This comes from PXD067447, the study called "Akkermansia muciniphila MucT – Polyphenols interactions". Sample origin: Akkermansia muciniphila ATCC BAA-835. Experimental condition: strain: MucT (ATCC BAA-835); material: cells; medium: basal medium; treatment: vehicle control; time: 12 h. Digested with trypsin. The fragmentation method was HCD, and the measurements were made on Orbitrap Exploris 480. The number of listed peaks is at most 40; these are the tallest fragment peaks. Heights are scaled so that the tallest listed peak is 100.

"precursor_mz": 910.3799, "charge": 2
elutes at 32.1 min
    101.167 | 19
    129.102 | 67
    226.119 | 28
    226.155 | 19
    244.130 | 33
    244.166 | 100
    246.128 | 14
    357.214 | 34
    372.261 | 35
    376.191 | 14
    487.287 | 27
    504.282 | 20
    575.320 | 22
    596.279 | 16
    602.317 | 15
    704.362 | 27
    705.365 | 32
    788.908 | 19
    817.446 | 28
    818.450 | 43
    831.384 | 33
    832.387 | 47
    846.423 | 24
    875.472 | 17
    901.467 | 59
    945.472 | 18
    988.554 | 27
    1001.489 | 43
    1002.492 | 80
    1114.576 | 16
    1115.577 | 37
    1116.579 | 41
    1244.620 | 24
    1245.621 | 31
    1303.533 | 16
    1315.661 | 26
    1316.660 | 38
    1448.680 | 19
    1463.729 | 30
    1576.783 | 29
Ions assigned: 596.279 -> y5; 1303.533 -> y10; 376.191 -> y3; 246.128 -> a2
Possible identities:
1. VC[+71.0371]GWYDNEWGYSNR | 35%